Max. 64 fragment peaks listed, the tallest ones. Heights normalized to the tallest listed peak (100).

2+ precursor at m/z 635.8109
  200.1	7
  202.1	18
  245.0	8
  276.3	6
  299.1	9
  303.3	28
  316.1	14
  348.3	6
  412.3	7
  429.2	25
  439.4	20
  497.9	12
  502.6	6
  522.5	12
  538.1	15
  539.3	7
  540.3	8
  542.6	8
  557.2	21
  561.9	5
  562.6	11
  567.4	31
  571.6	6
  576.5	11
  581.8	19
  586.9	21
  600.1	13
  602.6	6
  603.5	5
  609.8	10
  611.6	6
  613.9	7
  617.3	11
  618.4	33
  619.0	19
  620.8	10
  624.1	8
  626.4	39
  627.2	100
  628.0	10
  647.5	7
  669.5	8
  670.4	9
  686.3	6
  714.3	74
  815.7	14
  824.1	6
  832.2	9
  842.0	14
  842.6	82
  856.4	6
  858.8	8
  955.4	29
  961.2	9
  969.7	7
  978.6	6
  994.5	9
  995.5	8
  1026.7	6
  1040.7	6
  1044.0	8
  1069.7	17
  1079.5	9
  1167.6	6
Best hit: NSNIQFQYTR [firm, 99%]
PTMs: none
Elemental formula: C55H83N17O18
Calculated monoisotopic mass: 1269.6102 Da
Share of listed intensity explained: 47%
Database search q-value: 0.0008
Protein: Probable alpha/beta-glucosidase agdC (M408DRAFT_328656, A0A0C2XLJ6)
Protein positions: 103-112
Organism: Serendipita vermifera
Observed mass: 1269.607 Da
Order taken from the database: N1-S2, Q7-Y8, T9-R10
Matched peaks:
  627.2 precursor-H2O++
  842.6 y6
  714.3 y5
  567.4 y4
  955.4 y7
  429.2 b4
  557.2 b5
  202.1 b2
  1069.7 y8
  316.1 b3
  1079.5 b9-NH3
  299.1 b3-NH3
  540.3 b5-NH3
  412.3 b4-NH3
  276.3 y2
  686.3 b6-H2O

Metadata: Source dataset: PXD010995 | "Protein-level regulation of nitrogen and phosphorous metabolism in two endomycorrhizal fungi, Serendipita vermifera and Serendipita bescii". Sample organism: Serendipita vermifera MAFF 305830. The digesting enzyme was trypsin. Fragments were measured at unit resolution, so match them within 0.5 m/z.